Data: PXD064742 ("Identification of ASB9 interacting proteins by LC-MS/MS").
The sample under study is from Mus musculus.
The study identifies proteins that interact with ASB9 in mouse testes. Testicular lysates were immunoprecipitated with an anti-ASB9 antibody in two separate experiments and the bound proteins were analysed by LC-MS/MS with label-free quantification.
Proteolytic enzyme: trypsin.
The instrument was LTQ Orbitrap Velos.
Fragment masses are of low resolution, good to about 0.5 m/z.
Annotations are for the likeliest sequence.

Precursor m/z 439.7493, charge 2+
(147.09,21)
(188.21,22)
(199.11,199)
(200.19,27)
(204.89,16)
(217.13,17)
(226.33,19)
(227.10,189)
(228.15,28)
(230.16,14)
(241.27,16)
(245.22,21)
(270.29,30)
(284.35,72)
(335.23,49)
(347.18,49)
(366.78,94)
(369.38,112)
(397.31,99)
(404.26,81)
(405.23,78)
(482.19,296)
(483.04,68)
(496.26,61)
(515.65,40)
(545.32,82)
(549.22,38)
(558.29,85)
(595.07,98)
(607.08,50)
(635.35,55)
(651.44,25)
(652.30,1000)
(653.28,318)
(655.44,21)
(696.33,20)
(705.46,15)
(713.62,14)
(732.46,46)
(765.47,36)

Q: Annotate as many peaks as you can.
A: 335.23 (y2) | 482.19 (y3) | 595.07 (y4) | 652.30 (y5) | 765.47 (y6) | 227.10 (b2) | 284.35 (b3) | 397.31 (b4) | 635.35 (y5-NH3) | 199.11 (a2) | 369.38 (a4) | 483.04 (y3 13C) | 653.28 (y5 13C)

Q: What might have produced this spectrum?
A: LLGLFC[+57.0215]R (0.99)

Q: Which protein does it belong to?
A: ATP-dependent RNA helicase TDRD9 (Tdrd9, Q14BI7), residues 1324 to 1330.

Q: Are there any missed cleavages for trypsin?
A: Count: 0.